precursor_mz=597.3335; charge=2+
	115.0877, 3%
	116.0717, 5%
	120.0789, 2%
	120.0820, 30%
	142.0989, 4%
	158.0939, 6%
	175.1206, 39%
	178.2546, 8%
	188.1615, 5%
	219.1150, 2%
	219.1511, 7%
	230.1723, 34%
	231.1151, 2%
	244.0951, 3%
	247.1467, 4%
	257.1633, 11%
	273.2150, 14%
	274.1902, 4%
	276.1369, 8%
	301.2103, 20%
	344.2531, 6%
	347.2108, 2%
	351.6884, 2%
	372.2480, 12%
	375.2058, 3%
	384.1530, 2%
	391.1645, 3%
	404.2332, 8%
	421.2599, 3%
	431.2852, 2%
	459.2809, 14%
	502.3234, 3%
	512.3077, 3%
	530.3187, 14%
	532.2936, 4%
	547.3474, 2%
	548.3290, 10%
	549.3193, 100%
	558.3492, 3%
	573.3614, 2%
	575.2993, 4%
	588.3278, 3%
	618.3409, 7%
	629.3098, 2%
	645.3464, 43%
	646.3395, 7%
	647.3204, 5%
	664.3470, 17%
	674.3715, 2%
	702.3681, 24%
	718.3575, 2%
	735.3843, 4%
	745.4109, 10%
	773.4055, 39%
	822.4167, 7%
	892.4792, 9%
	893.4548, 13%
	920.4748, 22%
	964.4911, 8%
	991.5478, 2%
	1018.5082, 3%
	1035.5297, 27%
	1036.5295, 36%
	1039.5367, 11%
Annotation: 175.12 y1, 274.19 y2, 421.26 y3, 549.32 y5, 664.35 y6, 735.38 y7, 822.42 y8, 893.45 y9, 301.21 b1, 372.25 b2, 459.28 b3, 530.32 b4, 645.35 b5, 702.37 b6, 773.41 b7, 920.47 b8, 158.09 y1-NH3, 257.16 y2-NH3, 404.23 y3-NH3, 532.29 y5-NH3, 647.32 y6-NH3, 718.36 y7-NH3, 512.31 b4-H2O, 273.22 a1, 344.25 a2, 431.29 a3, 502.32 a4, 674.37 a6, 745.41 a7, 892.48 a8, 588.33 parent-H2O(2+), 219.12 int. AF, 219.15 int. FV-CO, 244.10 int. AN[+0.9840]G, 247.15 int. FV, 276.14 int. GAF, 375.21 int. GAFV, 391.16 int. N[+0.9840]GAF, 120.08 immonium F, 230.17 intact tag
Leading candidate: [+229.1629]-AASAN[+0.9840]GAFVR
Certainty: 99%
Mods: a TMT 6/10/11-plex tag on the N-terminus and deamidation on N5; Monoisotopic mass: 1192.6403 Da; Precursor mass error: +10.1 ppm; Matched intensity: 78%; Protein match: Putative cell wall binding repeat 2-containing protein (Dhaf_2155, B8FS51); Protein positions: 485-494; Taxon: Desulfitobacterium hafniense; Neutral mass: 1192.652 Da; Stretches of unproven order: none

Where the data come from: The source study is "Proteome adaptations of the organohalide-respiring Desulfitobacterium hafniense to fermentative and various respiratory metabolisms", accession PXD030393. Organism of origin: Desulfitobacterium hafniense DCB-2. Conditions of this sample: strain: DCB-2; material: cells; extract: OFF-Gel peptide fraction; fraction: 08. Cleaved with trypsin. Fragment spectra were generated by HCD and measured on Orbitrap Fusion Lumos.